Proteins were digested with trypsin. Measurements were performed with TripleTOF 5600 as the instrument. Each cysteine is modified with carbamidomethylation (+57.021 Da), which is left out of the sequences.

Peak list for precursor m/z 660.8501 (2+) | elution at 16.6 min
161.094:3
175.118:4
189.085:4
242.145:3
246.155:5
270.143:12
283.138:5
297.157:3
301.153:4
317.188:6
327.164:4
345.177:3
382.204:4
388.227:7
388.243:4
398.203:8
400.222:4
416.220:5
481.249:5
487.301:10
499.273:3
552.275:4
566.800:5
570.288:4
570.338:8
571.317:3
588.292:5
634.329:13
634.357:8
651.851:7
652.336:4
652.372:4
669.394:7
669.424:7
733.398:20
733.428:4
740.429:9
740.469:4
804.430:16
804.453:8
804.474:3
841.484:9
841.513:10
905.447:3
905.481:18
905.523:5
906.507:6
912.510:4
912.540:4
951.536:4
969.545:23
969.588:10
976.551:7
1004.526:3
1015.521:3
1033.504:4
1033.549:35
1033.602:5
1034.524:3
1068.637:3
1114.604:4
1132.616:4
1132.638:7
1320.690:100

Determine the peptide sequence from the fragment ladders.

Precursor m/z 660.8501 at 2+ works out to 1319.686 Da neutral mass.

y series, C-terminal residue first, counted from water plus a proton (19.018):
y1 175.118: +156.100 = R
y2 246.155: +71.037 = A
y3 317.188: +71.033 = A
y4 388.227: +71.039 = A
y5 487.301: +99.074 = V
y6 634.329: +147.028 = M(+15.99)
y7 733.398: +99.069 = V
y8 804.430: +71.032 = A
y9 905.481: +101.051 = T
y ion 1033.549: +128.068 = tentatively Q, or A + G, order unknown
y ion 1132.616: +99.067 = V
What is left from the last y ion to MH+: 188.08 = tentatively G + M, or S + T, order unknown

Here is the b series, read from the N-terminus and starting from a proton (1.007):
b2 189.085: +188.078 = tentatively G + M, or S + T, order unknown
b ion 345.177: +156.092 = tentatively R, or G + V, order unknown
b ion 416.220: +71.043 = A
b ion 588.292: +172.072 = tentatively A + T, order unknown

From b 345.177, y 1033.549 and the neutral mass: 57.03 = G

Sequence with mass gaps: {188.078}VGATAVM(ox)VAAAR.

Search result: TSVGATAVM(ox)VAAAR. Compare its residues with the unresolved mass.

TS weighs 188.080, for the gap of 188.078.
Calculated mass 1319.687 Da; observed 1319.686 Da.

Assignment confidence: 0.99
Peak identities: 175.118 y1; 246.155 y2; 317.188 y3; 388.227 y4; 487.301 y5; 634.329 y6; 733.398 y7; 804.430 y8; 905.481 y9; 1033.549 y11; 1132.616 y12; 566.800 y12(2+); 189.085 b2; 345.177 b4; 416.220 b5; 588.292 b7; 1004.526 b11; 841.484 y9-64; 969.545 y11-64; 1015.521 y11-18; 1114.604 y12-18; 270.143 b3-18; 327.164 b4-18; 398.203 b5-18; 570.288 b7-18; 161.094 a2; 651.851 p-18(2+); 652.336 p-17(2+); 1320.690 p